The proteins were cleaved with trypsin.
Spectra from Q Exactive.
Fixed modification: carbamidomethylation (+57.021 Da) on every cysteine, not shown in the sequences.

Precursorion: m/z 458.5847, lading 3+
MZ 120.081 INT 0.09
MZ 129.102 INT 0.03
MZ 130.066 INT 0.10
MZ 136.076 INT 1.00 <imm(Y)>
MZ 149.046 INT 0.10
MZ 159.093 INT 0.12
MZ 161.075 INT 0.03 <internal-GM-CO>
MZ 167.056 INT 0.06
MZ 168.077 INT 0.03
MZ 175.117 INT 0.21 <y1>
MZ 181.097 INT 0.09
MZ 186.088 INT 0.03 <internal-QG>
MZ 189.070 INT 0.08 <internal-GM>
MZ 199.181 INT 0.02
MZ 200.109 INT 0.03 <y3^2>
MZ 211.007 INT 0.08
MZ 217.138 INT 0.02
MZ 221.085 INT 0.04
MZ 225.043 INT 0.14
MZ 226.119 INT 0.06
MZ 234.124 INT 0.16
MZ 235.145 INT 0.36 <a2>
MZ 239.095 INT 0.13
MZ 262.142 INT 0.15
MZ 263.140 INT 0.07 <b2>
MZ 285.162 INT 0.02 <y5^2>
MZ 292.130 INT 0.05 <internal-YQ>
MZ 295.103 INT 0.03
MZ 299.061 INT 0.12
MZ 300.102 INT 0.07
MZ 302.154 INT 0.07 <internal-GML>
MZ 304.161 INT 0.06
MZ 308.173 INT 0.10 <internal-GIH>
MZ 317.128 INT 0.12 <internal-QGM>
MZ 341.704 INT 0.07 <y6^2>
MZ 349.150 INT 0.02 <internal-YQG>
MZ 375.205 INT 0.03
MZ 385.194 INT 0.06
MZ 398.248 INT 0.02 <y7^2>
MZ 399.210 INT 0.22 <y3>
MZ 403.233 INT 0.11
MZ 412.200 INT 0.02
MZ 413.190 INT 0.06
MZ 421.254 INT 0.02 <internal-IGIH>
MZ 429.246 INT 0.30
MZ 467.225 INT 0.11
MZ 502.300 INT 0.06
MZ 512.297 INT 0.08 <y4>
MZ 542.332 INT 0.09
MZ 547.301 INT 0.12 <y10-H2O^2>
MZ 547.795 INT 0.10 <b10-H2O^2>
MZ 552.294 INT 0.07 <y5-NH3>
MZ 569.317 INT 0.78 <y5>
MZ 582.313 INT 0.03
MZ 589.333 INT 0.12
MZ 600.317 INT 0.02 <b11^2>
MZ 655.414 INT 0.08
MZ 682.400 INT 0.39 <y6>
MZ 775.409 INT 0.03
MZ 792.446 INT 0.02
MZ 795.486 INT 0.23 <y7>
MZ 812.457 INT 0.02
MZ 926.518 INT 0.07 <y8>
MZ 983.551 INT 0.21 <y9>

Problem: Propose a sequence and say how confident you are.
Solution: VYQGMLIGIHSR (confidence 99%)
Further peaks fit a co-eluting peptide: NFLLPQGK (2+), giving 375.205 b3; 429.246 y4; 542.332 y5; 655.414 y6